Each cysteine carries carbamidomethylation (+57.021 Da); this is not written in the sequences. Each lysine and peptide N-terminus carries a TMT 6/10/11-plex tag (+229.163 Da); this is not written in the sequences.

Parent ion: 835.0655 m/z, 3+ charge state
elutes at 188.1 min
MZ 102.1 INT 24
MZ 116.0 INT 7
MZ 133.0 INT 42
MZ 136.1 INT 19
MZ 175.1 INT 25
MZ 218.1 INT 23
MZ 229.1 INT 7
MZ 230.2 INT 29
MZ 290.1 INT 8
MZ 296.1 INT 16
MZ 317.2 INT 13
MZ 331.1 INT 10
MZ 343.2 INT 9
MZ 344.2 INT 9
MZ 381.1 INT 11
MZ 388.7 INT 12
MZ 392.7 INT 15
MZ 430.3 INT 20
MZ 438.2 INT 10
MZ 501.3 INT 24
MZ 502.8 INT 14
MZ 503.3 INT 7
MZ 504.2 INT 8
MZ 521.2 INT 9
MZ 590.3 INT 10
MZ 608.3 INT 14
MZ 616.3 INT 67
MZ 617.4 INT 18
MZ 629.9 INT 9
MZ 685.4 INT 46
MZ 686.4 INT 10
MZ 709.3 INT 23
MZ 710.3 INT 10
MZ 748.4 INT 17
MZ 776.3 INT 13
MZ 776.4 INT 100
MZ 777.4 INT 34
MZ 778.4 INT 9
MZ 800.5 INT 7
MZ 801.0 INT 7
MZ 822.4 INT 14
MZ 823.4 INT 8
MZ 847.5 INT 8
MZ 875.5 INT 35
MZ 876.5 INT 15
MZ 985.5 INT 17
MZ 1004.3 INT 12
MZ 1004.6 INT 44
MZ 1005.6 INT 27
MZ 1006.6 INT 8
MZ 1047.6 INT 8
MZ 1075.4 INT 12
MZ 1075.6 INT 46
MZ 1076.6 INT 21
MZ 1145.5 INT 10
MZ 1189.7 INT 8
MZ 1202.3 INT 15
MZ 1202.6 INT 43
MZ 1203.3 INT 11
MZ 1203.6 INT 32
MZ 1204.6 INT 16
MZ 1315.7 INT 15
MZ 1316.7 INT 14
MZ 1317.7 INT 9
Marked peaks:
  175.1 y1 +R
  521.2 y4 +CGE
  608.3 y5 +S
  709.3 y6 +T
  822.4 y7 +L
  985.5 y8 +Y
  1145.5 y9 +C
  1202.6 y10 +G
  1315.7 y11 +L
  317.2 b1 +S
  430.3 b2 +I
  501.3 b3 +A
  616.3 b4 +D
  776.4 b5 +C
  388.7 b5++
  875.5 b6 +V
  438.2 b6++
  1004.6 b7 +E
  502.8 b7++
  1075.6 b8 +A
  343.2 y3-H2O
  503.3 y4-H2O
  504.2 y4-NH3
  590.3 y5-H2O
  748.4 a5
  847.5 a6
  1047.6 a8
  136.1 Imm-Y
  617.4 b4 iso1
  710.3 y6 iso1
  777.4 b5 iso1
  823.4 y7 iso1
  876.5 b6 iso1
  1005.6 b7 iso1
  1076.6 b8 iso1
  1316.7 y11 iso1
Sequence: SIADCVEALLGCYLTSCGER
How sure: 0.99
Share of listed intensity explained: 65%
Backbone bonds with an ion: 17 of 19
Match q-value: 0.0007
Protein match: Endoribonuclease Dicer (Dicer1, Q8R418)
Location: 1554-1573
Precursor neutral mass: 2502.175 Da
Residues whose order the peaks leave open: C17-E19

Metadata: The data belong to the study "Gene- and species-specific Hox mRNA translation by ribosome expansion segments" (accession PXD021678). Biological source: Mus musculus. The study asks how a stem-loop in the 5' UTR of mouse Hoxa9 mRNA recruits ribosomes through rRNA expansion segment ES9S. RNA-protein complexes were pulled down with 4xS1m-aptamer fusion RNAs (Hoxa9 elements P3 and P4 in C3H/10T1/2 cell lysate; Hoxa9 IRES180 and an unrelated viral IRES in E11.5 embryo lysate) against an aptamer-only control, and quantified by TMT 6plex. Experimental condition: strain: FVB; material: embryo lysate; time: embryonic day 11.5; extract: 4xS1m aptamer RNA pulldown, RNase A eluate. The protease here was trypsin. Run on LTQ Orbitrap Elite, fragmented with HCD. Low-resolution MS/MS; allow 0.5 m/z on fragment masses.